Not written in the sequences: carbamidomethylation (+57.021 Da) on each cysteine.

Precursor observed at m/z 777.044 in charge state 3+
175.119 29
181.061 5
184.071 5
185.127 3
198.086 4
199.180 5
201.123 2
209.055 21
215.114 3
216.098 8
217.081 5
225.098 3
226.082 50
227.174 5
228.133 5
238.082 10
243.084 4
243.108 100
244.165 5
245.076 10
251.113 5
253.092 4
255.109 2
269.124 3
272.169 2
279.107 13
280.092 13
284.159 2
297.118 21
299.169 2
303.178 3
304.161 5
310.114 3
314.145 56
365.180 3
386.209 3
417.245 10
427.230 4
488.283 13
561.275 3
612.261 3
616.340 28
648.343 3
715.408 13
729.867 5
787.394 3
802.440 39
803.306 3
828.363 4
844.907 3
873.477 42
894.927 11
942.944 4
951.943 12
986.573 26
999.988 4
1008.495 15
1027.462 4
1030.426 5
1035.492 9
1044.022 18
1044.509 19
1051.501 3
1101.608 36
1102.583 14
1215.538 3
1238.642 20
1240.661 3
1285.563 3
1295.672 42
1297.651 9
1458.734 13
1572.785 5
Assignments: 175.119 y1+; 304.161 y2+; 417.245 y3+; 488.283 y4+; 616.340 y5+; 715.408 y6+; 802.440 y7+; 873.477 y8+; 986.573 y9+; 1238.642 y11+; 1295.672 y12+; 648.343 y12++; 1458.734 y13+; 729.867 y13++; 1572.785 y14+; 894.927 y16++; 951.943 y17++; 1008.495 y18++; 1044.022 y19++; 243.108 b2+; 314.145 b3+; 427.230 b4+; 942.944 y17-H2O++; 999.988 y18-NH3++; 1035.492 y19-NH3++; 225.098 b2-H2O+; 226.082 b2-NH3+; 297.118 b3-NH3+; 215.114 a2+; 185.127 internal AL; 198.086 internal NT-H2O; 216.098 internal NT; 217.081 internal TD; 228.133 internal LN; 253.092 internal HD; 299.169 internal ALN; 310.114 internal GHD
Putative peptide: NQALNTDNYGHDLASVQALQ[Deamidated]R 98%
Modified residues: deamidation on Q20
Monoisotopic mass: 2328.1095 Da
Bond coverage: 17 of 20
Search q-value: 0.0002
Species: Mus musculus
Neutral mass: 2328.110 Da

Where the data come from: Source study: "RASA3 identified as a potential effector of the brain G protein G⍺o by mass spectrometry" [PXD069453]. Organism(s): Mus musculus. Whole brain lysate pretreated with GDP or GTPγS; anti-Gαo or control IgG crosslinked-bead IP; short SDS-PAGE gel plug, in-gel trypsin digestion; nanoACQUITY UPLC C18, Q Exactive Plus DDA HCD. Conditions of this sample: material: whole brain lysate immunoprecipitate; treatment: anti-Gαo IP, GDP; dose: 100 µM nucleotide; extract: gel plug in-gel tryptic digest. The sample was digested using trypsin. Source instrument: Q Exactive Plus.